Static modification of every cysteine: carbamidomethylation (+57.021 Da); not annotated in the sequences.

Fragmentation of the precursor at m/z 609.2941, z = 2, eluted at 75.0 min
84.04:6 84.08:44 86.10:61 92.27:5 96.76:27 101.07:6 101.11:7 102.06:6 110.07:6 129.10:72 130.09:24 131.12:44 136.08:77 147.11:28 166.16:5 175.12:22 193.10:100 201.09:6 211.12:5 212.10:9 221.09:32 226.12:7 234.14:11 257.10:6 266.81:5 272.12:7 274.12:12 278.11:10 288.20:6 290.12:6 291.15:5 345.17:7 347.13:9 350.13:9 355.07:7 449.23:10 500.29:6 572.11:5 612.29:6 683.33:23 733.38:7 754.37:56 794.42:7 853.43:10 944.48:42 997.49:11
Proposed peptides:
  GYGSVAAYSQSK - 99%
Elemental formula: C53H80N14O19
Calculated monoisotopic mass: 1216.5724 Da
Mass error: +1.0 ppm
Intensity explained: 62%
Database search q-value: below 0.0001
Ions assigned: 84.04 = imm(Q-NH3), 84.08 = imm(K-NH3), 101.07 = imm(Q), 101.11 = imm(K), 129.10 = y1-H2O+, 130.09 = y1-NH3+, 136.08 = imm(Y), 147.11 = y1+, 193.10 = a2+, 221.09 = b2+, 234.14 = y2+, 278.11 = b3+, 347.13 = b4-H2O+, 449.23 = y4+, 612.29 = y5+, 683.33 = y6+, 754.37 = y7+, 853.43 = y8+, 997.49 = y10+

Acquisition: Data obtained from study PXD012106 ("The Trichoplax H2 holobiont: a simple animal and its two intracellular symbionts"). Source species: Trichoplax sp. H2. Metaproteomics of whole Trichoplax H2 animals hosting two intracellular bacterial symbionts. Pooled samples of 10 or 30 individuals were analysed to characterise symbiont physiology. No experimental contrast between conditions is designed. The sample: material: whole animals. The protein sample was treated with trypsin for digestion. Precursors were fragmented using HCD; instrument: Q Exactive.